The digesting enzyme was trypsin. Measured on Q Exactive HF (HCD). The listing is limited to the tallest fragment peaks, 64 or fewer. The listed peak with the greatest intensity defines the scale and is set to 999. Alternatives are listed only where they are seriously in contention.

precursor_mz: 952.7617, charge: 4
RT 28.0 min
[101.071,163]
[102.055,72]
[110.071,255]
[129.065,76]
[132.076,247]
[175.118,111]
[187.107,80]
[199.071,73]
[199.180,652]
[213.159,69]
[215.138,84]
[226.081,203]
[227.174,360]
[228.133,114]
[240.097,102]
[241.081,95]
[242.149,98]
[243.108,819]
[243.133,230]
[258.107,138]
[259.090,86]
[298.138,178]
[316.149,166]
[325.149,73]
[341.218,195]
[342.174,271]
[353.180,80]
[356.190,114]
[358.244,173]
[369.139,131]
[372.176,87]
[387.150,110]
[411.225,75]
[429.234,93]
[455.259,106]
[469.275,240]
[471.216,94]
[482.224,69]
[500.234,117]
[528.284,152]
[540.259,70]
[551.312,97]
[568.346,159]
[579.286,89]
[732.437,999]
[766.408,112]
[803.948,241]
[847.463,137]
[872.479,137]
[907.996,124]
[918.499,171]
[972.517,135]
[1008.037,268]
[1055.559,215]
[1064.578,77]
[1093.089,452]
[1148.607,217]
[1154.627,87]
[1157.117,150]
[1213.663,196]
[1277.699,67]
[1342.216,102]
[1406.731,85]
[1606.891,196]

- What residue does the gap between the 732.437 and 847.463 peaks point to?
  Observed 115.026, residue mass 115.027, matched to aspartate (D).

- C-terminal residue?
  Arginine, R.

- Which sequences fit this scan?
  #1 LINQVESVLEEQLQGLAEAHPELLVHADPLFVTR - 0.99

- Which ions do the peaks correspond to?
  175.12 y1; 732.44 y6; 847.46 y7; 918.50 y8; 1055.56 y9; 528.28 y9²⁺; 1154.63 y10; 1606.89 y14; 803.95 y14²⁺; 872.48 y15²⁺; 908.00 y16²⁺; 972.52 y17²⁺; 1008.04 y18²⁺; 1064.58 y19²⁺; 1093.09 y20²⁺; 1157.12 y21²⁺; 1213.66 y22²⁺; 1277.70 y23²⁺; 1342.22 y24²⁺; 1406.73 y25²⁺; 227.17 b2; 341.22 b3; 469.28 b4; 568.35 b5; 1148.61 y21-NH3²⁺; 551.31 b5-NH3; 766.41 b7-H2O; 199.18 a2; 187.11 internal-SV; 213.16 internal-VL; 215.14 internal-LE-CO; 228.13 internal-IN; 240.10 internal-EQ-H2O; 241.08 internal-EE-H2O; 242.15 internal-QL; 243.11 internal-NQ; 243.13 internal-LE; 258.11 internal-EQ; 259.09 internal-EE; 298.14 internal-VES-H2O; 316.15 internal-VES; 342.17 internal-NQV; 356.19 internal-INQ; 369.14 internal-EEQ-H2O; 372.18 internal-LEE; 387.15 internal-EEQ; 429.23 internal-ESVL; 455.26 internal-INQV; 471.22 internal-NQVE; 500.23 internal-LEEQ; 101.07 imm. Q; 102.06 imm. E; 110.07 imm. H